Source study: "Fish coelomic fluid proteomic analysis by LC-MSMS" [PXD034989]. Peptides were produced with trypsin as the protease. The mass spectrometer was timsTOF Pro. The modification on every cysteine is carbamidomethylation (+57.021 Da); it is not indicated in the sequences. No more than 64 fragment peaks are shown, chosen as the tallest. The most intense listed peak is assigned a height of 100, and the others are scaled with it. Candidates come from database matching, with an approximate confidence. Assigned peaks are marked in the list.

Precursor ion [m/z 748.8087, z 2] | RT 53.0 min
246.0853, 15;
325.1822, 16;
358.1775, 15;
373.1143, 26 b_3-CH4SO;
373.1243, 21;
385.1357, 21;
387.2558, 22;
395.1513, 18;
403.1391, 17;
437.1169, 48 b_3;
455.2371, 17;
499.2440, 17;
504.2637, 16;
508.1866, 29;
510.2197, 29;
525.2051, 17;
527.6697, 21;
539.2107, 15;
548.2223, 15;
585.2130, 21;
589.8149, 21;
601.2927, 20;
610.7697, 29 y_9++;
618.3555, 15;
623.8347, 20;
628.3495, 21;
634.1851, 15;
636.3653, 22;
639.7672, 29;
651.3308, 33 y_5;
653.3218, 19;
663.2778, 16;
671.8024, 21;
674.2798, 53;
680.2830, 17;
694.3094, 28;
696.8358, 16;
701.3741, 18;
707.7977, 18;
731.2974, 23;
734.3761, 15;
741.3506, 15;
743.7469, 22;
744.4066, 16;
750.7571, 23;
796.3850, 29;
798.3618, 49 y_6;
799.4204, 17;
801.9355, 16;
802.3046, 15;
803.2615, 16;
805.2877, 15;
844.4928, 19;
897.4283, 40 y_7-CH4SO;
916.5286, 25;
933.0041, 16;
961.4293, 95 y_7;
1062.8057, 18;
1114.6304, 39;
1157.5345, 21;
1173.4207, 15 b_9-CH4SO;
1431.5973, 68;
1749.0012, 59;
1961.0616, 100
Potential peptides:
- M(ox)ECVYM(ox)EDFLK: 99%
Calculated mass: 1495.6033 Da | Matched intensity: 21% | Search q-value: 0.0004 | Observed mass: 1495.603 Da | Order not fixed by the main ion series: M1-E2, E7-K11